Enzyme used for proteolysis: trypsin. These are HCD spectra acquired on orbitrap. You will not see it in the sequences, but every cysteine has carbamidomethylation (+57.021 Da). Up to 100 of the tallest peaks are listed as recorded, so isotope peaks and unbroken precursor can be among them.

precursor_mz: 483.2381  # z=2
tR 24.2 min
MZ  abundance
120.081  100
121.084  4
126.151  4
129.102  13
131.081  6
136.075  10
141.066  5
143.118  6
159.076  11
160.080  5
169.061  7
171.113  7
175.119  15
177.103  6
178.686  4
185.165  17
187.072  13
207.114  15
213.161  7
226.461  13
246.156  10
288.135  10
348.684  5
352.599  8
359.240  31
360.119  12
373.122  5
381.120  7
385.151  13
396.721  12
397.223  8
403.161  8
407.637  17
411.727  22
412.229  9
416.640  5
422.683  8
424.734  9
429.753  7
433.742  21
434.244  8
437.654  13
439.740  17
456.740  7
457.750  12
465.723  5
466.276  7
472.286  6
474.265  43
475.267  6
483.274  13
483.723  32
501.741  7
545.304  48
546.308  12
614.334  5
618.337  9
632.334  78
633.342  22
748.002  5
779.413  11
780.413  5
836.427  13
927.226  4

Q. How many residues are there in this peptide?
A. Number of residues: 9.

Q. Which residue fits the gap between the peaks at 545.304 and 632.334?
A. Spacing 87.030 -> serine (S), residue mass 87.032.

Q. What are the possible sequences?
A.
1. EGFSADLAR (confidence 99%)

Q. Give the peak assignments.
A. 120.08 is Imm-F | 632.33 is y6 | 545.30 is y5 | 474.27 is y4 | 359.24 is y3 | 633.34 is y6 iso1 | 175.12 is y1 | 187.07 is b2 | 836.43 is y8 | 546.31 is y5 iso1 | 159.08 is a2 | 246.16 is y2 | 403.16 is b4-18 | 169.06 is b2-18 | 475.27 is y4 iso1 | 121.08 is Imm-F iso1

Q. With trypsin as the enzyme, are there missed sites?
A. The peptide contains none.